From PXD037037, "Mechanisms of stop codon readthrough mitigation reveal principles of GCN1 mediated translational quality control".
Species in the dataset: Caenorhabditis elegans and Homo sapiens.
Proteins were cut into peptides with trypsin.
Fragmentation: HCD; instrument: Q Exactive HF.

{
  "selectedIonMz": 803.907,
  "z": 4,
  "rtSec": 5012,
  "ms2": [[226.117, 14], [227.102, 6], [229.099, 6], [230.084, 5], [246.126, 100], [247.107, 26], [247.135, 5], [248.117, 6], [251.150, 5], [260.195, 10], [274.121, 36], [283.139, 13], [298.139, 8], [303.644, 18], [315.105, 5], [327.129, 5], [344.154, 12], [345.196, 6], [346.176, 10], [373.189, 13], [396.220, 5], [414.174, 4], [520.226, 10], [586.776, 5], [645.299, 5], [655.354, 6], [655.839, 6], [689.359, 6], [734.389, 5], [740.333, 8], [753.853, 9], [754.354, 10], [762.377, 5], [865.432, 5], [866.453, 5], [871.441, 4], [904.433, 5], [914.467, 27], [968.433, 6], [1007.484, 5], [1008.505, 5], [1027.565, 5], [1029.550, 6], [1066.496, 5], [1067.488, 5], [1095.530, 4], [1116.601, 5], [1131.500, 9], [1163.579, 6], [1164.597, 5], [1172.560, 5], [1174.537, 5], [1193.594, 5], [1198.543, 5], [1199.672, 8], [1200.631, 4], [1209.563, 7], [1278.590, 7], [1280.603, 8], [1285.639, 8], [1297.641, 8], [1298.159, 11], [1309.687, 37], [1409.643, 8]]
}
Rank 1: C(cam)IVM(ox)VPQWGTHQTVHLPGQLPQHEYLK (fairly high, 90%)
Mods: carbamidomethylation on C1 and oxidation on M4
Formula: C145H222N40O39S2
Share of listed intensity explained: 53%
Bond coverage: 9 of 26
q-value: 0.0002
Source protein: Pre-mRNA-processing-splicing factor 8 (PRPF8, Q6P2Q9)
Protein's organism: Homo sapiens
Annotation:
246.126,a2
1309.687,y11
274.121,b2
914.467,y7
247.107,int VM(ox)
226.117,int PQ
283.139,int PGQ
373.189,b3
520.226,b4
346.176,int VM(ox)V
260.195,y2
689.359,y5
655.354,y11++
345.196,a3
865.432,y22+++
1027.565,y8
251.150,int HL
396.220,int LPGQ